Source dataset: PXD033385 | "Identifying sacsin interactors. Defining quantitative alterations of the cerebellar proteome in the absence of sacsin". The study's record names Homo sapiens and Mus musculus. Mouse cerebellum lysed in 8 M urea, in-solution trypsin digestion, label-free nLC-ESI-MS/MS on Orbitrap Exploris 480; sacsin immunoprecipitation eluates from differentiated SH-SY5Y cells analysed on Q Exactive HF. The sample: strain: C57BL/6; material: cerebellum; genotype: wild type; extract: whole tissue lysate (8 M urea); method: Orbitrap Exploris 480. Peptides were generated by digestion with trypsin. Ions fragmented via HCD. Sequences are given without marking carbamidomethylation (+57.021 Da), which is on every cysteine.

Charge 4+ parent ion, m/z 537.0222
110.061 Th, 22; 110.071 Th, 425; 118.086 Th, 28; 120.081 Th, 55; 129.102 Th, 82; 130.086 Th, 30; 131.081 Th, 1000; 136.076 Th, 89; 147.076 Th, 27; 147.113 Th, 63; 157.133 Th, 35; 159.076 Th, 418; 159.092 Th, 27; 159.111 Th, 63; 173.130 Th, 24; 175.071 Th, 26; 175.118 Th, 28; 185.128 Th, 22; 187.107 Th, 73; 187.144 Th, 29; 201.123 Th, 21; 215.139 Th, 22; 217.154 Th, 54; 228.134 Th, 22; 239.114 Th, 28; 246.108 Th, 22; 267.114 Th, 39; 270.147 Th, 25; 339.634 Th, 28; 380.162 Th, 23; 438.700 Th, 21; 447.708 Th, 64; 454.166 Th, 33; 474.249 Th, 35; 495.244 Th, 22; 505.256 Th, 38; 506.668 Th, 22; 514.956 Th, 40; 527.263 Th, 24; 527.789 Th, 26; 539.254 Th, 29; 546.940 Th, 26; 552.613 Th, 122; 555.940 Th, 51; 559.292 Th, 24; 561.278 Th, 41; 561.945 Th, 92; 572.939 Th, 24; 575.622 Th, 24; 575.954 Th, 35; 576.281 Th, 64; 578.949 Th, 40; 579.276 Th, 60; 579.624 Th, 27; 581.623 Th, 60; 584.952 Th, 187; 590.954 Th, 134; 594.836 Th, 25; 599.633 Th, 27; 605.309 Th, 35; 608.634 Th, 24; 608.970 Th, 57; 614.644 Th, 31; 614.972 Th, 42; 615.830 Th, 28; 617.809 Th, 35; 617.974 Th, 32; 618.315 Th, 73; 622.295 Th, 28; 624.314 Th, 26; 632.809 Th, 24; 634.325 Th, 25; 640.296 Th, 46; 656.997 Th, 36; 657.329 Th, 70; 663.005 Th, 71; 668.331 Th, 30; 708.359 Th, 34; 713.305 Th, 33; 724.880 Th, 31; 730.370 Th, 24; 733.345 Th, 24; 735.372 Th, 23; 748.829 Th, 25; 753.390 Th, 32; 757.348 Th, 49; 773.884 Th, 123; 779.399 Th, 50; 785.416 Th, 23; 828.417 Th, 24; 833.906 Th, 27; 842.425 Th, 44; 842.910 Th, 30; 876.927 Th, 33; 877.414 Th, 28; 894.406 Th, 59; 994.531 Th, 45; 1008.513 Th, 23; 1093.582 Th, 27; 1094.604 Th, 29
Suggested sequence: SASSLNHTILAGVHSNDHSVV
Confidence: 0.99
Mods: none
Elemental formula: C90H145N29O32
Theoretical neutral mass: 2144.0610 Da
Matched intensity: 46%
Observed mass: 2144.060 Da
Residues the ladder does not order: S1-A2, S4-H7, T8-I9, L10-V13, S15-S19
Peak identities:
110.071  imm. H
118.086  y(1)
131.081  a(2)
147.076  int SS-28
157.133  int LA-28
159.076  b(2)
159.111  int SV-28
173.130  int SL-28
175.071  int SS
185.128  int LA
187.107  int SV
187.144  int TI-28
201.123  int SL
215.139  int TI
217.154  y(2)
228.134  int LN
239.114  int HT
246.108  b(3)
438.700  y(8)-18(2+)
447.708  y(8)(2+)
454.166  int HSND
617.809  y(12)(2+)
663.005  y(19)(3+)
724.880  y(14)(2+)
757.348  y(7)
894.406  y(8)